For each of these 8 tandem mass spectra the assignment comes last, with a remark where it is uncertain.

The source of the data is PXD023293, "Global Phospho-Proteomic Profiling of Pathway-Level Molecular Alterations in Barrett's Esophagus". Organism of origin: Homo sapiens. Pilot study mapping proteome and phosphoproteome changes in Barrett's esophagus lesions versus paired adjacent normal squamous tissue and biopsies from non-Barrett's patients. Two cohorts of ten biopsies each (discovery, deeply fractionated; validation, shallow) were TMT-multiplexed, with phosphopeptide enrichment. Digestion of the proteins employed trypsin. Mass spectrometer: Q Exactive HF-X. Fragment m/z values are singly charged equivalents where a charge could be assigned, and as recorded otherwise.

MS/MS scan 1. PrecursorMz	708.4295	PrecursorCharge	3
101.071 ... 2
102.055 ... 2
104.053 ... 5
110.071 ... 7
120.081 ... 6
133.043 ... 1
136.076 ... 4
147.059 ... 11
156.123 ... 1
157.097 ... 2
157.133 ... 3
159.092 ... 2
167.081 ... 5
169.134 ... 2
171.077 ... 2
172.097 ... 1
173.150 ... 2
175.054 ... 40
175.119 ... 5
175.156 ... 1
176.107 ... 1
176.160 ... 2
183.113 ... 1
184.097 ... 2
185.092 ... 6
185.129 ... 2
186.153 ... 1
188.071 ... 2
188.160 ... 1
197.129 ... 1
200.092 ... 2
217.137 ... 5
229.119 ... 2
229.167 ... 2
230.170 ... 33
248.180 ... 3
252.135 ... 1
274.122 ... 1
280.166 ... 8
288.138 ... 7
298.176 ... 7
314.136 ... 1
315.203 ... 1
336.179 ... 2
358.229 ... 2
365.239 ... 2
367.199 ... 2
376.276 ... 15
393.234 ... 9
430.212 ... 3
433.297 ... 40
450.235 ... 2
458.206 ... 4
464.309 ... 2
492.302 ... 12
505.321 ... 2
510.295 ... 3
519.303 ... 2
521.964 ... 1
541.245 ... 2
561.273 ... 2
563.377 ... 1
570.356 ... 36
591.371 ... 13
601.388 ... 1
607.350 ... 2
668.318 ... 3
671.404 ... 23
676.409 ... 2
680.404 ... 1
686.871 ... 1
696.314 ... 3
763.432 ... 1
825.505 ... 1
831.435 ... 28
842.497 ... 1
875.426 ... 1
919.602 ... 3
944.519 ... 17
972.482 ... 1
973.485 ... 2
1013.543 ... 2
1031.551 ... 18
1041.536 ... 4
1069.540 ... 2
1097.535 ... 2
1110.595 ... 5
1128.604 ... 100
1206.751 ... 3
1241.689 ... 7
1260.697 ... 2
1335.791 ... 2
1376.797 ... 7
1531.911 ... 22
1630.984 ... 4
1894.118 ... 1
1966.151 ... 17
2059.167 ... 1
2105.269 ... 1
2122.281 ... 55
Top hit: [+229.1629]-YVVPVESSLGK[+229.1629]EK[+229.1629] selected as M+1 (prob. 0.90)
Mods: a TMT 6/10/11-plex tag on the N-terminus, a TMT 6/10/11-plex tag on K11 and a TMT 6/10/11-plex tag on K13
Molecular formula: C89[13C]12H167N18[15N]3O27
Source protein: Apoptotic protease-activating factor 1 (APAF1, O14727)
Stretches of unproven order: P4-V5, S7-L9
Marked peaks:
ion	m/z
precursor	2122.281
intact tag	230.170
y10	1531.911
y1	376.276
b3	591.371
b2	492.302
b1	393.234
Y immonium	136.076
y11	1630.984
y4	919.602
y7	1206.751
a1	365.239
E immonium	102.055
b10	1260.697
a2	464.309
y8	1335.791
y2	505.321
a3	563.377

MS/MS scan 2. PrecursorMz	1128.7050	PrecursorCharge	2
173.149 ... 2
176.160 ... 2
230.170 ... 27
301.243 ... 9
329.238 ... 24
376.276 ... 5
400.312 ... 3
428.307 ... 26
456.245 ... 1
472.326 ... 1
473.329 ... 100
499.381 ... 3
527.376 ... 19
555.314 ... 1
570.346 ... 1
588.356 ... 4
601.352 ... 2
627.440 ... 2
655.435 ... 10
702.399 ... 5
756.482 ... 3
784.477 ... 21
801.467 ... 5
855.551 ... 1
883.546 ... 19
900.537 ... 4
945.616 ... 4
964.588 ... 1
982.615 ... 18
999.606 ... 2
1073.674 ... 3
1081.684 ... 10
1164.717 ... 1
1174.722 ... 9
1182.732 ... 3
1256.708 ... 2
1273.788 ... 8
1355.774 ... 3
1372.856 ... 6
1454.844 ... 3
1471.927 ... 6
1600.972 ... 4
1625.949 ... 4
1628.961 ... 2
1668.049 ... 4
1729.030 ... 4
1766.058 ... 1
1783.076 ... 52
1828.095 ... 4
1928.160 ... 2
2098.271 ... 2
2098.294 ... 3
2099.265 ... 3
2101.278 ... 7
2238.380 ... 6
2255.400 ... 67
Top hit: [+229.1629]-VVVQEVVVTQK[+229.1629]DPK[+229.1629] selected as M+1 (prob. 0.99)
Mods: a TMT 6/10/11-plex tag on the N-terminus, a TMT 6/10/11-plex tag on K11 and a TMT 6/10/11-plex tag on K14
Molecular formula: C94[13C]12H182N21[15N]3O28
Source protein: Envoplakin (EVPL, Q92817)
Stretches of unproven order: none
Marked peaks:
ion	m/z
y2	473.329
precursor	2255.400
b12	1783.076
intact tag	230.170
b2	428.307
b1	329.238
b5	784.477
b6	883.546
b3	527.376
b7	982.615
b4	655.435
b8	1081.684
a1	301.243
y6	1174.722
y7	1273.788
y8	1372.856
y9	1471.927
internal-TQK[+229.1629]D	702.399
y1	376.276
b11	1668.049
y4	945.616
y12	1828.095
y11	1729.030
y10	1600.972
y3	588.356
a2	400.312
a5	756.482
y5	1073.674
a3	499.381
b9	1182.732
internal-QK[+229.1629]D	601.352
a4	627.440
b9-H2O	1164.717
a6	855.551
internal-VVQE	456.245
y3-H2O	570.346
b12-NH3	1766.058

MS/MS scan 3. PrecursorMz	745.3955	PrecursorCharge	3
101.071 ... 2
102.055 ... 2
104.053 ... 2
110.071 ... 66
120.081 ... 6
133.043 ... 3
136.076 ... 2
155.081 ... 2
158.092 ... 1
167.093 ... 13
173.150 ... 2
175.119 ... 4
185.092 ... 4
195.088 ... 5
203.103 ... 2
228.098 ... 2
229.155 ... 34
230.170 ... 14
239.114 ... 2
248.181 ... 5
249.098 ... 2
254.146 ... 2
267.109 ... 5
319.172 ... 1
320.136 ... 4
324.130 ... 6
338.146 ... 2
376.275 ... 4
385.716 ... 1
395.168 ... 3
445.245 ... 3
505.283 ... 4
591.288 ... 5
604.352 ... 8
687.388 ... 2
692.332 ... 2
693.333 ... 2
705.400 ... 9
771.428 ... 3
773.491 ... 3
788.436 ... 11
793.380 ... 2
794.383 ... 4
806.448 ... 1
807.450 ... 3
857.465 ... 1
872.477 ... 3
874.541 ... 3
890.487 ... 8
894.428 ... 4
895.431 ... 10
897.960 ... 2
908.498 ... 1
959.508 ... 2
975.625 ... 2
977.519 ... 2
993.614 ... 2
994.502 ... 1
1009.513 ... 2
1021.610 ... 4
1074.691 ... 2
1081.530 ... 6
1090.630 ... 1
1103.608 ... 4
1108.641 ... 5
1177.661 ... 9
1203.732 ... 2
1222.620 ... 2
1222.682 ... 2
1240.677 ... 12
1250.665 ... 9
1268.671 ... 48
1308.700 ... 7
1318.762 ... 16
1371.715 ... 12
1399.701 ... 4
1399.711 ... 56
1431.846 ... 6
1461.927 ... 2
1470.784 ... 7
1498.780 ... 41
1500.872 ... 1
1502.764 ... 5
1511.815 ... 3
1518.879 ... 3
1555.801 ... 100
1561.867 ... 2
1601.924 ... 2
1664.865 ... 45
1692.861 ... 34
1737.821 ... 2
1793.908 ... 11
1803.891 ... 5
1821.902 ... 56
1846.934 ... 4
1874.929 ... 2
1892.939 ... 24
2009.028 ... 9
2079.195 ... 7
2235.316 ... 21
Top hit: [+229.1629]-K[+229.1629]GETFSC[+57.0215]MVGHEALPL (prob. 0.98)
Mods: a TMT 6/10/11-plex tag on the N-terminus, a TMT 6/10/11-plex tag on K1 and carbamidomethylation on C7
Molecular formula: C93[13C]8H162N22[15N]2O28S2
Error: +0.3 ppm
Stretches of unproven order: K1-E3, P15-L16
Marked peaks:
ion	m/z
b10	1555.801
H immonium	110.071
b12	1821.902
b8	1399.711
b7	1268.671
a11	1664.865
b9	1498.780
b11	1692.861
y2	229.155
b13	1892.939
intact tag	230.170
internal-GH-CO	167.093
a7	1240.677
a8	1371.715
a12	1793.908
b7-H2O	1250.665
a9	1470.784
internal-GHE	324.130
F immonium	120.081
b6	1108.641
internal-GH	195.088
internal-HE	267.109
b12-H2O	1803.891
b5	1021.610
internal-HEA-H2O	320.136
b3	773.491
internal-GHEA	395.168
b4	874.541
C(cam) immonium	133.043
E immonium	102.055
M immonium	104.053
a5	993.614
internal-HE-CO	239.114
internal-HEA	338.146
internal-HE-H2O	249.098
b13-H2O	1874.929
b14-H2O++	994.502
b6-H2O	1090.630

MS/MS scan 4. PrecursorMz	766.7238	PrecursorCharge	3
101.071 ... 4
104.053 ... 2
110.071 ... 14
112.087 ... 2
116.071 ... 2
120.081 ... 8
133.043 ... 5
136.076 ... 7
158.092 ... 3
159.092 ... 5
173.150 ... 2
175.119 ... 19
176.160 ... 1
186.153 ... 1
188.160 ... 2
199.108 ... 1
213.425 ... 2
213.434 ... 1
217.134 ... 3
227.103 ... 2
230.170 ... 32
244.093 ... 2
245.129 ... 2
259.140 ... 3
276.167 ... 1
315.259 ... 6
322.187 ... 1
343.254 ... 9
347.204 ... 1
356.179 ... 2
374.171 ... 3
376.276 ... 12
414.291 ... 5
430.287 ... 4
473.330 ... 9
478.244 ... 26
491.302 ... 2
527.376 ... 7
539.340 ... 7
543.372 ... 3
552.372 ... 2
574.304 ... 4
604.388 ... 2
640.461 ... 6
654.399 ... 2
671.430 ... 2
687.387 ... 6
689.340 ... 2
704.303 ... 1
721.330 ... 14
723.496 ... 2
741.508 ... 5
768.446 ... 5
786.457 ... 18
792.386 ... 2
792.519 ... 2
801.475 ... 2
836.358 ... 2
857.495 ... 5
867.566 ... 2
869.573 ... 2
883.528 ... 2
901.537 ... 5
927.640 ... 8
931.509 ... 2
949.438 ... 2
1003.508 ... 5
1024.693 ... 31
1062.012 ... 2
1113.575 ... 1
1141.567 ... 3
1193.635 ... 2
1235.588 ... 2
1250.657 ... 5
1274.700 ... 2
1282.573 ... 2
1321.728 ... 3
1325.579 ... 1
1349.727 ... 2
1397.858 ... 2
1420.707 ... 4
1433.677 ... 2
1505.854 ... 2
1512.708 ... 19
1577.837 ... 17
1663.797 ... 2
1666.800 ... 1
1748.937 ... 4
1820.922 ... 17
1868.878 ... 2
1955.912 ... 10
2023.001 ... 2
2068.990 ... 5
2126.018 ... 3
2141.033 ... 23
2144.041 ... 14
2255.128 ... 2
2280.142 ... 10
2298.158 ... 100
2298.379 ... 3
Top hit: no reliable match

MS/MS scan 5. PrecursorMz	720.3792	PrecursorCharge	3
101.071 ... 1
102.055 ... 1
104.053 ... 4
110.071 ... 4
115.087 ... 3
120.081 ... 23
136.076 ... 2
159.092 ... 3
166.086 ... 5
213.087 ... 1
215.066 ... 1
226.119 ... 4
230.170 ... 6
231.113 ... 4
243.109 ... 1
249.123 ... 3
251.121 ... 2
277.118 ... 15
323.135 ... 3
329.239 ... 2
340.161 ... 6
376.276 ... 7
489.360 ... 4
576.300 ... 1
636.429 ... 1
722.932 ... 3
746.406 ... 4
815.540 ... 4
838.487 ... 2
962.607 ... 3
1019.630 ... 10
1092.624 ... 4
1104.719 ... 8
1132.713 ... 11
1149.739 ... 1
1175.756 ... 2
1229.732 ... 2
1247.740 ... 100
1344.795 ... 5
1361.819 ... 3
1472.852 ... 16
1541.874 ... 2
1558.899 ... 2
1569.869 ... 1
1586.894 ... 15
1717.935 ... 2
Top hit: [+229.1629]-VK[+229.1629]EFGIDPQNMFEF (prob. 0.99)
Mods: a TMT 6/10/11-plex tag on the N-terminus and a TMT 6/10/11-plex tag on K2
Molecular formula: C95[13C]8H153N19[15N]2O27S
Error: -0.8 ppm
Source protein: Glucose-6-phosphate isomerase (GPI, P06744)
Stretches of unproven order: K2-E3, F12-E13
Marked peaks:
ion	m/z
b7	1247.740
F immonium	120.081
b9	1472.852
y2-H2O	277.118
b10	1586.894
b6	1132.713
b5	1019.630
a6	1104.719
intact tag	230.170
internal-PQN	340.161
y1	166.086
b8	1344.795
internal-PQ	226.119
M immonium	104.053
b3	815.540
b4	962.607
a10	1558.899
b11	1717.935
b7-H2O	1229.732
b1	329.239
E immonium	102.055
Q immonium	101.071
b10-NH3	1569.869
internal-DP	213.087
internal-QN	243.109

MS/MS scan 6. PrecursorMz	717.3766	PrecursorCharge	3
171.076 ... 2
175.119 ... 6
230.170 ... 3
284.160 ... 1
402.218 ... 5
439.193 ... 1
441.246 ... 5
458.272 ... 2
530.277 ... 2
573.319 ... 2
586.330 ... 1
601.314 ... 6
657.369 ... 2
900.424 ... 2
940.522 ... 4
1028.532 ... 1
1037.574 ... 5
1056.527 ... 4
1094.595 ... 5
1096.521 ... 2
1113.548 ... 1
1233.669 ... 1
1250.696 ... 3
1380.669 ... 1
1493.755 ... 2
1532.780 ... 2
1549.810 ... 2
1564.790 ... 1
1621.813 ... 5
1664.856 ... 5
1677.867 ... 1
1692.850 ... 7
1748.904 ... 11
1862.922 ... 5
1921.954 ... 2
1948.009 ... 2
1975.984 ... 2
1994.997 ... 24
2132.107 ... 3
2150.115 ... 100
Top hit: [+229.1629]-GDAGAP[+15.9949]GERGPP[+15.9949]GLAGAP[+15.9949]GLR (prob. 0.70); alternatively anything else (prob. 0.30)
Marked peaks:
ion	m/z
precursor	2150.115
y19	1748.904
b17	1692.850
b5	601.314
y1	175.119
b19	1862.922
a17	1664.856
y11	1037.574
b16	1621.813
y4-NH3	441.246
y12	1094.595
b2	402.218
y10	940.522
b9	1056.527
y13	1250.696
intact tag	230.170
a5	573.319
b4	530.277
y16-NH3	1532.780
b14	1493.755
y16	1549.810
y7	657.369
y4	458.272
b10-NH3	1096.521
b8	900.424
y6	586.330
b13	1380.669
y18	1677.867
y13-NH3	1233.669
b10	1113.548
b15	1564.790
a9	1028.532
internal-P[+15.9949]GL	284.160

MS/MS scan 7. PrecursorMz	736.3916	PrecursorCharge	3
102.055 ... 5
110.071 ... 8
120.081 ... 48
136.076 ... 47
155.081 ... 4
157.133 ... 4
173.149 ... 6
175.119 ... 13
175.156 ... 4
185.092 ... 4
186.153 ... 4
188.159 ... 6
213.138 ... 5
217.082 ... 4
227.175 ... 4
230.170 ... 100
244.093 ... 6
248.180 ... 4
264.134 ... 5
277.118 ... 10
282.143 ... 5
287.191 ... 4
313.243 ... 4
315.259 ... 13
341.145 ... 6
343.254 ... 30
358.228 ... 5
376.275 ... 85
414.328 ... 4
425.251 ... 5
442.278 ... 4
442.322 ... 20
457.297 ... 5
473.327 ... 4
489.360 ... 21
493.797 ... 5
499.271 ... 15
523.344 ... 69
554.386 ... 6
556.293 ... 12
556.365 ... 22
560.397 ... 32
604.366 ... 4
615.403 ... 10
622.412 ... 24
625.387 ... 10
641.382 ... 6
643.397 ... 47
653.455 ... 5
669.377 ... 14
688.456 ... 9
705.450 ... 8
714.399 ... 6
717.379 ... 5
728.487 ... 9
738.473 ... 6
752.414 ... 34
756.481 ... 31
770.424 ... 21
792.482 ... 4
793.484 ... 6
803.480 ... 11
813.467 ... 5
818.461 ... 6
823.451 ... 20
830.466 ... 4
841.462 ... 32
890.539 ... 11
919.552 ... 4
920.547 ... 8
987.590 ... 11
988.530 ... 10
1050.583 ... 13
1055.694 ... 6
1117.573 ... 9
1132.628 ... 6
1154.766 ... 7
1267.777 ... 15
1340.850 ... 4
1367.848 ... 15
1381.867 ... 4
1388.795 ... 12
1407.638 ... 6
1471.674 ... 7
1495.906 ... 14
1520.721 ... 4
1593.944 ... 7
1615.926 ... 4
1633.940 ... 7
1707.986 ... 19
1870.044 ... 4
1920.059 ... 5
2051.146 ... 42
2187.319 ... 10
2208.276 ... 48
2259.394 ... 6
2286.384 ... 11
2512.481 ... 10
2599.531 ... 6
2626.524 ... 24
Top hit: [+229.1629]-GPDGLTAFEATDN[+0.9840]QAIK[+229.1629] (prob. 0.98)
Mods: a TMT 6/10/11-plex tag on the N-terminus, deamidation on N13 and a TMT 6/10/11-plex tag on K17
Molecular formula: C91[13C]8H157N21[15N]2O33
Error: +0.3 ppm
Source protein: Myotrophin (MTPN, P58546)
Stretches of unproven order: P2-D3, A10-D12
Marked peaks:
ion	m/z
intact tag	230.170
y1	376.275
F immonium	120.081
b6-H2O	752.414
b7	841.462
y3	560.397
y2	489.360
b6	770.424
b7-H2O	823.451
b3	499.271
b5	669.377
b4	556.293
y5	803.480
b8	988.530
b9	1117.573
y4	688.456
a5	641.382
E immonium	102.055
a7	813.467
b1	287.191

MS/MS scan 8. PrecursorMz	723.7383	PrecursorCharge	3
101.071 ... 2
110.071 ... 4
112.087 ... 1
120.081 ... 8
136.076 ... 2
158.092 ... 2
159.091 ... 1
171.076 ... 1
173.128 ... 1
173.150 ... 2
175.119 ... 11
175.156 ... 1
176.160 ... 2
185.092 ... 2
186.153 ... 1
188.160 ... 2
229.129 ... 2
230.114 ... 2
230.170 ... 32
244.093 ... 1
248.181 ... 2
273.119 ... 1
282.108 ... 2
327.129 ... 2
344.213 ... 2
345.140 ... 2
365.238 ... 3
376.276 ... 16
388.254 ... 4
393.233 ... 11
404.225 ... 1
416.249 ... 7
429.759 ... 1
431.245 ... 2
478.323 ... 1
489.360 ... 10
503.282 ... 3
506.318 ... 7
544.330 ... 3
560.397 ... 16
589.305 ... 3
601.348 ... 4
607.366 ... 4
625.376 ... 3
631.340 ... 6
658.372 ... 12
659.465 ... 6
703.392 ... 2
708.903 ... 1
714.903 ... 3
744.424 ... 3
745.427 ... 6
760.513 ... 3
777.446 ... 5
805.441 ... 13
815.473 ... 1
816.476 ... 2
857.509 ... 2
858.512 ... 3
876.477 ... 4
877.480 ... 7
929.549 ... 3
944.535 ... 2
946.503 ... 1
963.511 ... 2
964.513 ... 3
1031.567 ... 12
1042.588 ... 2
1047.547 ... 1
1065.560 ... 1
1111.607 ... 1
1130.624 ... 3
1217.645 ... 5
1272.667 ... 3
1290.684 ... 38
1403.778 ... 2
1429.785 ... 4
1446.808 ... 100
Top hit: [+229.1629]-NSLGGFASTQDTTVALK[+229.1629] selected as M+1 (prob. 0.99)
Mods: a TMT 6/10/11-plex tag on the N-terminus and a TMT 6/10/11-plex tag on K17
Molecular formula: C89[13C]8H160N22[15N]2O31
Source protein: CD109 antigen (CD109, Q6YHK3)
Stretches of unproven order: T9-T12
Marked peaks:
ion	m/z
intact tag	230.170
y3	560.397
y1	376.276
b6	805.441
b5	658.372
y2	489.360
F immonium	120.081
b7 M+1	877.480
y4	659.465
a6	777.446
b4	601.348
b7	876.477
b3	544.330
y5	760.513
b8 M+1	964.513
Q immonium	101.071
b2	431.245
b8	963.511
internal-TQD-H2O	327.129
b1	344.213
internal-TQD	345.140